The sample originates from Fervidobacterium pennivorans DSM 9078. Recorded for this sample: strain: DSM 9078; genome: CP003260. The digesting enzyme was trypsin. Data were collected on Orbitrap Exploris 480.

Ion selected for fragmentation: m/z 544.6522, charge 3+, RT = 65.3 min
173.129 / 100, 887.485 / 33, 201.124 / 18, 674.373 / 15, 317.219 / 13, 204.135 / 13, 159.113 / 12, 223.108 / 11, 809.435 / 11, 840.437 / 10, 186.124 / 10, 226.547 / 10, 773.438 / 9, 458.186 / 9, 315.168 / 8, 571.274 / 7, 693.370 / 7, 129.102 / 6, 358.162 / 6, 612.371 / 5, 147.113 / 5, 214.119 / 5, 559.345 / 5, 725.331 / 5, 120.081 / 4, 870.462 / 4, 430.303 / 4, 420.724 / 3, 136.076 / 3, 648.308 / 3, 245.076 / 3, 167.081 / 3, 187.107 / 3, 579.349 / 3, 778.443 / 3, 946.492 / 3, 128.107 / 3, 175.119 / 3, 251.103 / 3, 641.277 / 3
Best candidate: KAVIAELEAQGYLVK, probability 90%
Modified residues: none
Formula: C75H126N18O22
Calculated mass: 1630.9294 Da
Matched intensity: 7%
Neutral mass: 1630.935 Da
Interpreted peaks:
* 129.102 = y1-H2O
* 136.076 = imm. Y
* 147.113 = y1
* 579.349 = y5
* 612.371 = b6
* 778.443 = y7
Probable co-eluting peptide: SINVDEIIGK/2 at m/z 544.30, with b2 201.124, y2 204.135, b3 315.168, y3 317.219, y4 430.303, y5 559.345, y6 674.373, y7 773.438, y8 887.485